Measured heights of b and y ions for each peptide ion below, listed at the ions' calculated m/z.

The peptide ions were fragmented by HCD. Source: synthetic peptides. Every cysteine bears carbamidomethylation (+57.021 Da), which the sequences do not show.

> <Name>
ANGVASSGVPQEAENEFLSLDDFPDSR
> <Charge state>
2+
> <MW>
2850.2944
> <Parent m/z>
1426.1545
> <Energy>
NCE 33
{262.151, 83} "y2"
{474.231, 58} "y4"
{621.299, 73} "y5"
{736.326, 44} "y6"
{851.353, 63} "y7"
{1051.469, 100} "y9"
//

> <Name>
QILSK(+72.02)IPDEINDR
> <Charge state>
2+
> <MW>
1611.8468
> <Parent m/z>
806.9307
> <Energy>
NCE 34
{175.119, 21} "y1"
{242.150, 20} "b2"
{290.146, 1} "y2"
{355.234, 10} "b3"
{404.189, 3} "y3"
{429.701, 1} "y7^2+"
{442.266, 3} "b4"
{517.273, 7} "y4"
{642.382, 2} "b5"
{646.315, 24} "y5"
{761.342, 4} "y6"
{858.395, 100} "y7"
{971.479, 26} "y8"
{1171.595, 12} "y9"
{1258.627, 31} "y10"
{1371.711, 31} "y11"
//

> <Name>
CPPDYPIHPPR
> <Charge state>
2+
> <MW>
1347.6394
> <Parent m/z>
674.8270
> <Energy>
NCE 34
{175.119, 34} "y1"
{258.091, 8} "b2"
{272.172, 5} "y2"
{355.143, 9} "b3"
{358.714, 11} "y6^2+"
{369.224, 78} "y3"
{440.245, 9} "y7^2+"
{470.170, 12} "b4"
{506.283, 17} "y4"
{546.285, 18} "y9^2+"
{594.812, 55} "y10^2+"
{619.367, 6} "y5"
{716.420, 60} "y6"
{843.371, 6} "b7"
{879.484, 55} "y7"
{980.429, 7} "b8"
{994.510, 15} "y8"
{1091.563, 100} "y9"
//

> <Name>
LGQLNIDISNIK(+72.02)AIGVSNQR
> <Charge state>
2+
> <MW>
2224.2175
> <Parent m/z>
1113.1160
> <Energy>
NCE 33
{171.113, 6} "b2"
{175.119, 17} "y1"
{299.171, 58} "b3"
{303.178, 8} "y2"
{412.255, 13} "b4"
{417.220, 6} "y3"
{504.252, 38} "y4"
{526.298, 16} "b5"
{603.321, 7} "y5"
{639.382, 12} "b6"
{660.342, 100} "y6"
{754.409, 12} "b7"
{773.426, 36} "y7"
{844.464, 53} "y8"
{850.471, 5} "y15^2+"
{1044.580, 57} "y9"
{1157.664, 18} "y10"
{1271.707, 31} "y11"
{1358.739, 85} "y12"
{1471.823, 34} "y13"
{1586.850, 62} "y14"
{1699.934, 14} "y15"
{1813.977, 13} "y16"
//

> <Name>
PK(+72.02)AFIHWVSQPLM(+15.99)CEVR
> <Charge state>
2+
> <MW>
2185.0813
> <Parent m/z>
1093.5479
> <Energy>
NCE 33
{175.119, 31} "y1"
{274.187, 12} "y2"
{298.176, 64} "b2"
{369.213, 100} "b3"
{516.282, 65} "b4"
{629.366, 36} "b5"
{766.425, 63} "b6"
{952.504, 55} "b7"
{1051.572, 27} "b8"
//